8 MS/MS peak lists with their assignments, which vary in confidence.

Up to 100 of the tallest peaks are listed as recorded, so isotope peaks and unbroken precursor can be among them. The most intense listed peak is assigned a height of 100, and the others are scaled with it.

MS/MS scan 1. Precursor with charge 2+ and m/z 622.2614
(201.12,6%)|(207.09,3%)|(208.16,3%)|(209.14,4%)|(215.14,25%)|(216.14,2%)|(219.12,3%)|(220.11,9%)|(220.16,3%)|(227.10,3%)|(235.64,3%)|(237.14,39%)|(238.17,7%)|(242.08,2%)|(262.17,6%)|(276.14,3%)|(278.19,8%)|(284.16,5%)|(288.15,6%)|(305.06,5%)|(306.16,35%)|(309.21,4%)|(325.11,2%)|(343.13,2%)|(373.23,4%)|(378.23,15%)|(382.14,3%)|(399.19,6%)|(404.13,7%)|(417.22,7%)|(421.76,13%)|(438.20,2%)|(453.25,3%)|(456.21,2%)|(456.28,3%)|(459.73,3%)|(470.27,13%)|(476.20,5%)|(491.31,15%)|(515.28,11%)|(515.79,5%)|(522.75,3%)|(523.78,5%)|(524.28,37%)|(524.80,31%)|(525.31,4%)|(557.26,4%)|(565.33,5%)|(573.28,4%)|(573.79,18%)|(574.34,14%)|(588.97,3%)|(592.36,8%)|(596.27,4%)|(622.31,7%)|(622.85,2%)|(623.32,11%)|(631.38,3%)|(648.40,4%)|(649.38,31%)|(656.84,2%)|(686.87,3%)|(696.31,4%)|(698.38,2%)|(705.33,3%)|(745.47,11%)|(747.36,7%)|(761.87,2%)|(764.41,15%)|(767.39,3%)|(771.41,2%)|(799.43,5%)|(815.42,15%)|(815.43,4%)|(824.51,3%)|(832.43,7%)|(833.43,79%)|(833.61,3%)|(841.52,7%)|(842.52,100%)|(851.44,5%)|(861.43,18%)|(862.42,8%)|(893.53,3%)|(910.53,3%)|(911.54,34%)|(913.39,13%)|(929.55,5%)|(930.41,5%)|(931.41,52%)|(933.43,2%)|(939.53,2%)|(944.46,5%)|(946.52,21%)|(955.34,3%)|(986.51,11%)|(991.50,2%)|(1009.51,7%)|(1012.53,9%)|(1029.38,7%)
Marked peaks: 238.17 y2 | 309.21 y3 | 476.20 y4 | 747.36 y7 | 1029.38 y9 | 215.14 b2 | 382.14 b3 | 220.16 y2-H2O | 378.23 y4-H3PO4 | 491.31 y5-H3PO4 | 592.36 y6-H3PO4 | 649.38 y7-H3PO4 | 764.41 y8-H3PO4 | 931.41 y9-H3PO4 | 522.75 y10-H3PO4²⁺ | 284.16 b3-H3PO4 | 399.19 b4-H3PO4 | 456.21 b5-H3PO4 | 557.26 b6-H3PO4 | 573.28 precursor-H3PO4²⁺ | 216.14 b2 iso1
Ranked matches:
1) TIS(+79.97)DGTIS(+79.97)ASK(+4.03) - confident
Modified residues: phosphorylation on S3, phosphorylation on S8 and a SILAC label on K11
Calculated monoisotopic mass: 1242.5084 Da
From protein: Formin-binding protein 1-like (FNBP1L, Q5T0N5)
Protein positions: 293-303

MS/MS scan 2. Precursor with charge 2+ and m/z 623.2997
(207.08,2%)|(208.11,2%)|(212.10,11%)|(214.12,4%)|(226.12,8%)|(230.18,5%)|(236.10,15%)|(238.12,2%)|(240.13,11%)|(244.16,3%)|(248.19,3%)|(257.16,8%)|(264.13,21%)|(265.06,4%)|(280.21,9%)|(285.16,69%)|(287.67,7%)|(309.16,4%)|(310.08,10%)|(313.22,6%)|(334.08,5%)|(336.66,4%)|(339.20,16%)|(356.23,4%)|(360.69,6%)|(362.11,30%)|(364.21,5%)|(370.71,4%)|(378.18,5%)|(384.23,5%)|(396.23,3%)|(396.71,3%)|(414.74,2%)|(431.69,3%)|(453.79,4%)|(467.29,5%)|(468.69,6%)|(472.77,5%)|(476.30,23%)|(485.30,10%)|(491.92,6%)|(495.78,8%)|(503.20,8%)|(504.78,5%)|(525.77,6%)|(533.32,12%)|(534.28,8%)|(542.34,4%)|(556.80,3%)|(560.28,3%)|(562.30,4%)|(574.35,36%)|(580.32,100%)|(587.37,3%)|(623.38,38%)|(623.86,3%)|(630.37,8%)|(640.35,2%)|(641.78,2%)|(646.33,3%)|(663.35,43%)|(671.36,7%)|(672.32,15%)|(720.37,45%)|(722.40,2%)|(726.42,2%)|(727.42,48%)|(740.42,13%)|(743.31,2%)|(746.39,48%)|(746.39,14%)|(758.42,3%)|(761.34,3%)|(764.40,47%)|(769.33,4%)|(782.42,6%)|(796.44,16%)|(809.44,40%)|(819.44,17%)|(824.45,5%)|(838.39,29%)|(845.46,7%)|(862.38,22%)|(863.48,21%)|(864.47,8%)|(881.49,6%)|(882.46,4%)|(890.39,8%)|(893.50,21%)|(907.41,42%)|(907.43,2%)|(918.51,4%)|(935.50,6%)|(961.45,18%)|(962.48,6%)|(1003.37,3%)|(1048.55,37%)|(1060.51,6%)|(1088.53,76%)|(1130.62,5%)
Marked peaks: 396.23 y3 | 580.32 y5 | 761.34 y6 | 862.38 y7 | 431.69 y7²⁺ | 961.45 y8 | 1060.51 y9 | 285.16 b3 | 384.23 b4 | 562.30 y5-H2O | 663.35 y6-H3PO4 | 743.31 y6-H2O | 764.40 y7-H3PO4 | 863.48 y8-H3PO4 | 257.16 a3 | 356.23 a4
Ranked matches:
1) ANVVTT(+79.97)PSTNR(+6.02) - confident
Modified residues: phosphorylation on T6 and a heavy SILAC label on R11
Calculated monoisotopic mass: 1244.5858 Da
From protein: Ankyrin repeat and KH domain-containing protein 1 (ANKHD1, Q8IWZ3)
Protein positions: 1533-1543

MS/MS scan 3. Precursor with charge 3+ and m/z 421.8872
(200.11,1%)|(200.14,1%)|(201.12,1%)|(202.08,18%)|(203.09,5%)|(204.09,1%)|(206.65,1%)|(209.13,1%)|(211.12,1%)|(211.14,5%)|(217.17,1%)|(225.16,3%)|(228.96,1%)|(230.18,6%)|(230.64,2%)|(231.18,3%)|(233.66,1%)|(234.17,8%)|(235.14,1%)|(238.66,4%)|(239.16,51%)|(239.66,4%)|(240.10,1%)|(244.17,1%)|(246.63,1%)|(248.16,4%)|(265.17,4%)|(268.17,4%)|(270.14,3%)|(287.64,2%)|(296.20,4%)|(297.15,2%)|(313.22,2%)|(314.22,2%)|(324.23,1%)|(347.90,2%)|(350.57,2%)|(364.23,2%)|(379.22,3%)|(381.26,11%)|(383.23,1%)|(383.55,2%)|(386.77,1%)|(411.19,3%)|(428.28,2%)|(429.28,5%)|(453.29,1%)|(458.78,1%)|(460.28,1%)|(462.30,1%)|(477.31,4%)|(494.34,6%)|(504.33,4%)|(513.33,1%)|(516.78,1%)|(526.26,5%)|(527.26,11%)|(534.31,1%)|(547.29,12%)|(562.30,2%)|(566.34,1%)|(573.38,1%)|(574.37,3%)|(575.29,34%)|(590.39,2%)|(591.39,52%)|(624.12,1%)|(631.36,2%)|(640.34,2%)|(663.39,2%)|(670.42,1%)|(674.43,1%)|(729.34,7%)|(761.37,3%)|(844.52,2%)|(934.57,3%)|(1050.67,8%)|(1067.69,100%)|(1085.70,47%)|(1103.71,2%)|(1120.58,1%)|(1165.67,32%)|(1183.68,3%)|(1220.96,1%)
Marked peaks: none made
Ranked matches: no confident match

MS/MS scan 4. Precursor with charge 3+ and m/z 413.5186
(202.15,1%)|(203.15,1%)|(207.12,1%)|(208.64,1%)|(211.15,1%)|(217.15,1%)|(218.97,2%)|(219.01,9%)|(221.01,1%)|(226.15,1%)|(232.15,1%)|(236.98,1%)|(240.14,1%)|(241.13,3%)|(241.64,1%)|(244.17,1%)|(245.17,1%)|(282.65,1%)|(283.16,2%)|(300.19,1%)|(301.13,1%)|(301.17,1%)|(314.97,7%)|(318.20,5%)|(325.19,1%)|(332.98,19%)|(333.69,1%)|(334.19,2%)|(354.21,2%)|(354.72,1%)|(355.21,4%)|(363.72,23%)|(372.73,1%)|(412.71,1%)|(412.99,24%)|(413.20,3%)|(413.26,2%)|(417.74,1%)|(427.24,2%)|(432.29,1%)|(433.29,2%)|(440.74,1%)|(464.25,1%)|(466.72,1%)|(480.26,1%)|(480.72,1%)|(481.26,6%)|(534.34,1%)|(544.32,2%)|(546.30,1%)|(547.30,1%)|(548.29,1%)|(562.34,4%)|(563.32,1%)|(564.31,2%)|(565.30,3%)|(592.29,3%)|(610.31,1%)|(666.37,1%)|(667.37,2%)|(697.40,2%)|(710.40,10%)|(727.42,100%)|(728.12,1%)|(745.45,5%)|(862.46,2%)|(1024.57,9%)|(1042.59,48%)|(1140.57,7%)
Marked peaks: 318.20 y2 | 481.26 y3 | 241.13 y3²⁺ | 610.31 y4 | 300.19 y2-H2O | 301.17 y2-NH3 | 592.29 y4-H2O | 232.15 b2-H3PO4 | 480.72 b7-H3PO4²⁺ | 241.64 y3²⁺ iso1
Ranked matches:
1) S(+79.97)R(+6.02)S(+79.97)K(+4.03)EYHR(+6.02) - possible

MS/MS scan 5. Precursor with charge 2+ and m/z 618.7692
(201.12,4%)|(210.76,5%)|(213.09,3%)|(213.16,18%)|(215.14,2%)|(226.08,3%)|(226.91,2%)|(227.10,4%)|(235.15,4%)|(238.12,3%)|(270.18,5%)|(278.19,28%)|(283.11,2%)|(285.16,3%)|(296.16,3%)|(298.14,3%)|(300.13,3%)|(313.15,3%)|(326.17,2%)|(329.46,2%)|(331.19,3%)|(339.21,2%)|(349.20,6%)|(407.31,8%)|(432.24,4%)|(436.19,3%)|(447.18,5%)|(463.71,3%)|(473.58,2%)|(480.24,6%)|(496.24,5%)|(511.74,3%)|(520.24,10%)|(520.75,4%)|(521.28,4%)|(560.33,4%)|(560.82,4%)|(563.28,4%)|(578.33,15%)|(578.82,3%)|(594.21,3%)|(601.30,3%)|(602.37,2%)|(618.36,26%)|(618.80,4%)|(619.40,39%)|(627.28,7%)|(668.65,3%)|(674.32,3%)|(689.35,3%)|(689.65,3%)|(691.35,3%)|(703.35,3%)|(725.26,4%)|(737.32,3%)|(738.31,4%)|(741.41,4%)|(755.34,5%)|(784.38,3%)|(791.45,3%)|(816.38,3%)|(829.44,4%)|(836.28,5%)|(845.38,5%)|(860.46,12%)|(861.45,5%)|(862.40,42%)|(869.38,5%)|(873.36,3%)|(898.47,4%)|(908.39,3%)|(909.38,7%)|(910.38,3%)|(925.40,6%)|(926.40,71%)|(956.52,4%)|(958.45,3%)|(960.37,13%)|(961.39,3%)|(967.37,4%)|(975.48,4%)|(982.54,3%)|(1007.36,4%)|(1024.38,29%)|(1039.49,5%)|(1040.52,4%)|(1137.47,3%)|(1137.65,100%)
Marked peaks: 447.18 y3 | 594.21 y4 | 725.26 y5 | 967.37 y7 | 1024.38 y8 | 1137.47 y9 | 213.16 b2 | 270.18 b3 | 349.20 y3-H3PO4 | 496.24 y4-H3PO4 | 627.28 y5-H3PO4 | 755.34 y6-H3PO4 | 869.38 y7-H3PO4 | 926.40 y8-H3PO4 | 1007.36 y8-NH3 | 463.71 y8-H3PO4²⁺ | 1039.49 y9-H3PO4 | 520.24 y9-H3PO4²⁺ | 285.16 internal-LGN | 300.13 internal-GNQ
Ranked matches:
1) VLGNQMM(+15.99)S(+79.97)EK(+4.03) - probable
2) VLGNQM(+15.99)MS(+79.97)EK(+4.03) - unlikely
These differ only in where the modification sits.
Modified residues: oxidation on M7, phosphorylation on S8 and a SILAC label on K10
Calculated monoisotopic mass: 1235.5229 Da
From protein: Rho GTPase-activating protein 19 (ARHGAP19, Q14CB8)
Protein positions: 431-440

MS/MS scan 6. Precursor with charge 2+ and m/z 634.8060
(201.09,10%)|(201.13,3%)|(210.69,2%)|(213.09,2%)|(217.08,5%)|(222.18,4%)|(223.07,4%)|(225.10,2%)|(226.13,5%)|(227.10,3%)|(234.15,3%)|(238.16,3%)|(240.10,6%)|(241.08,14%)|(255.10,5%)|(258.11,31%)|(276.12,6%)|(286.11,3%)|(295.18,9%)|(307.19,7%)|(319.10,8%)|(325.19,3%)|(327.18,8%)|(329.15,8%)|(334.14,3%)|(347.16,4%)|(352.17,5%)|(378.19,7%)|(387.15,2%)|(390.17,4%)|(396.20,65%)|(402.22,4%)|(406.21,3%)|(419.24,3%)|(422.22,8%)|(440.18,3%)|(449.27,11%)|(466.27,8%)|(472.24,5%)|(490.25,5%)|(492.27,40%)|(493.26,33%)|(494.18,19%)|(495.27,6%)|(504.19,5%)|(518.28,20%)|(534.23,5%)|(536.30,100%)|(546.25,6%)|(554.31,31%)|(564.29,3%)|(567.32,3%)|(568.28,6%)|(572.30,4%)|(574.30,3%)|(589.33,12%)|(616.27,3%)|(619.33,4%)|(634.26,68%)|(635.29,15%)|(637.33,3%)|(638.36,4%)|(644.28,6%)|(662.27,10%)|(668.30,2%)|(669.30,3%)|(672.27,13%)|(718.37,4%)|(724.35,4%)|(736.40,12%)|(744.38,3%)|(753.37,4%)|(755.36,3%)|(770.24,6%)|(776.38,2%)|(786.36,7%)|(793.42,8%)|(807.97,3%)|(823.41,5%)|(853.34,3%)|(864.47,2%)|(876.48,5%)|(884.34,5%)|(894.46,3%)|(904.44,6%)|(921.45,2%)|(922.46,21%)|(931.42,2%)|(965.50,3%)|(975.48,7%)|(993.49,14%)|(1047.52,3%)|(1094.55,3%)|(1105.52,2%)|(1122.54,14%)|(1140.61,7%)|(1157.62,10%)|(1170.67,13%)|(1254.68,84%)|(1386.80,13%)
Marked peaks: 276.12 y2 | 347.16 y3 | 490.25 b4 | 589.33 b5 | 736.40 b6 | 793.42 b7 | 922.46 b8 | 993.49 b9 | 1122.54 b10 | 258.11 y2-H2O | 329.15 y3-H2O | 662.27 y6-H2O | 472.24 b4-H2O | 572.30 b5-NH3 | 718.37 b6-H2O | 776.38 b7-NH3 | 904.44 b8-H2O | 975.48 b9-H2O | 1105.52 b10-NH3 | 965.50 a9 | 1094.55 a10
Ranked matches:
1) K(+4.03)QNDVFGEAEQ - confident
Modified residues: a SILAC label on K1
Calculated monoisotopic mass: 1267.5983 Da
From protein: Rab GDP dissociation inhibitor alpha (GDI1, P31150)
Protein positions: 437-447

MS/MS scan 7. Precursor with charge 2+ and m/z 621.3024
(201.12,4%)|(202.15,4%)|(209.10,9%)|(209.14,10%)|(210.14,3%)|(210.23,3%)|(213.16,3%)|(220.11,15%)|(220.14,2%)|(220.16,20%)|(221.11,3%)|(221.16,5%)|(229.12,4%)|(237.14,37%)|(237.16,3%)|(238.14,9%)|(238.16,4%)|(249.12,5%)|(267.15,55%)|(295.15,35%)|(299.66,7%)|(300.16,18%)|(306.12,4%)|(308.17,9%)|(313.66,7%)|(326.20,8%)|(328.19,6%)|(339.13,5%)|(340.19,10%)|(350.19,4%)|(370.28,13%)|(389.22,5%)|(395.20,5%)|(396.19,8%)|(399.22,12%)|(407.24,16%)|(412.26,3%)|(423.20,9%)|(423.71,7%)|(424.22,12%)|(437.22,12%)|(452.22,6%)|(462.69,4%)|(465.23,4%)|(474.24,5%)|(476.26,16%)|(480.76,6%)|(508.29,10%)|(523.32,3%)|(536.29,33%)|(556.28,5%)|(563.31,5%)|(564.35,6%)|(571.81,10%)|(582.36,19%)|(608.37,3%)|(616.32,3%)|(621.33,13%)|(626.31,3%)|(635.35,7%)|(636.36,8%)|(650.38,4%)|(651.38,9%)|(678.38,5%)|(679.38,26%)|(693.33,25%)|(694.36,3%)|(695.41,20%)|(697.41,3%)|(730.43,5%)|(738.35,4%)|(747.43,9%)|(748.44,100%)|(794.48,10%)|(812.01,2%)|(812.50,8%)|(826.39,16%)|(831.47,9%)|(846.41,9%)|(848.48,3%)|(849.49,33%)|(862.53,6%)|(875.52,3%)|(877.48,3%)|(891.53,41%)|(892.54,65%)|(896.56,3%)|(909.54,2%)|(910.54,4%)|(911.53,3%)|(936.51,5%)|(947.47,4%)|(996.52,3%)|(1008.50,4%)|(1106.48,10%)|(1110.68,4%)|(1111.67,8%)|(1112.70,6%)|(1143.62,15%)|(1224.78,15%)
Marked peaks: 370.28 y3 | 582.36 y5 | 846.41 y7 | 423.71 y7²⁺ | 947.47 y8 | 474.24 y8²⁺ | 295.15 b2 | 396.19 b3 | 564.35 y5-H2O | 651.38 y6-H3PO4 | 326.20 y6-H3PO4²⁺ | 748.44 y7-H3PO4 | 849.49 y8-H3PO4 | 465.23 y8-H2O²⁺ | 267.15 a2
Ranked matches:
1) FFTPS(+79.97)PDGR(+6.02)K(+4.03) - confident
Modified residues: phosphorylation on S5, a heavy SILAC label on R9 and a SILAC label on K10
Calculated monoisotopic mass: 1240.5887 Da
From protein: Histone acetyltransferase KAT6A (KAT6A, Q92794)
Protein positions: 416-425

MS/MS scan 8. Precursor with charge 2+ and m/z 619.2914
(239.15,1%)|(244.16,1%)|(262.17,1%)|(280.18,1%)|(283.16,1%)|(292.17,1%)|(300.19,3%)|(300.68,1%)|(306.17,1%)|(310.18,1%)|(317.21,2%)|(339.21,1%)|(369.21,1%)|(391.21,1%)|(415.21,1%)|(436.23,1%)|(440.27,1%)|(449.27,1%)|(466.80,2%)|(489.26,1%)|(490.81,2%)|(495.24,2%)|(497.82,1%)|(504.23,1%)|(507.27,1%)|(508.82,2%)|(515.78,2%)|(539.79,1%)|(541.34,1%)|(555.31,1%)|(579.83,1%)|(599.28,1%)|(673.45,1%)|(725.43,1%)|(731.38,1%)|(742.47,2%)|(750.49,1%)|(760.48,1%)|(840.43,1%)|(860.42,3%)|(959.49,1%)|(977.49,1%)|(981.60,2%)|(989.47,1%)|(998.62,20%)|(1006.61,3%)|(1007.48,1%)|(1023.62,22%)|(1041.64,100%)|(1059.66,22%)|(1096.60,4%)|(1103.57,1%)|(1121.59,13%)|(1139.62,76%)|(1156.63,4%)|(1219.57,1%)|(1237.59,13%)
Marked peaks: 280.18 y2 | 541.34 y4 | 300.19 b2 | 415.21 b3 | 262.17 y2-H2O | 391.21 y3-H2O | 840.43 y7-H3PO4 | 977.49 y8-H3PO4 | 283.16 b2-NH3 | 731.38 b6-H3PO4 | 860.42 b7-H3PO4 | 989.47 b8-H3PO4 | 495.24 b8-H3PO4²⁺
Ranked matches:
1) R(+6.02)HDS(+79.97)DK(+4.03)EEK(+4.03) - probable
Modified residues: a heavy SILAC label on R1, phosphorylation on S4, a SILAC label on K6 and a SILAC label on K9
Calculated monoisotopic mass: 1236.5683 Da
From protein: M-phase phosphoprotein 8 (MPHOSPH8, Q99549)
Protein positions: 422-430

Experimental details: Species of origin: Homo sapiens. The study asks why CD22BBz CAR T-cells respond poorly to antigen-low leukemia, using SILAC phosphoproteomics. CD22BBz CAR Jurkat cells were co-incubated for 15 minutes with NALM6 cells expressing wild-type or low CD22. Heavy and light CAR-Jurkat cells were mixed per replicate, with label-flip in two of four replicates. The protein sample was treated with trypsin for digestion. The peptides were measured on Q Exactive HF-X. The software merged each recognised isotope cluster into one peak at charge 1.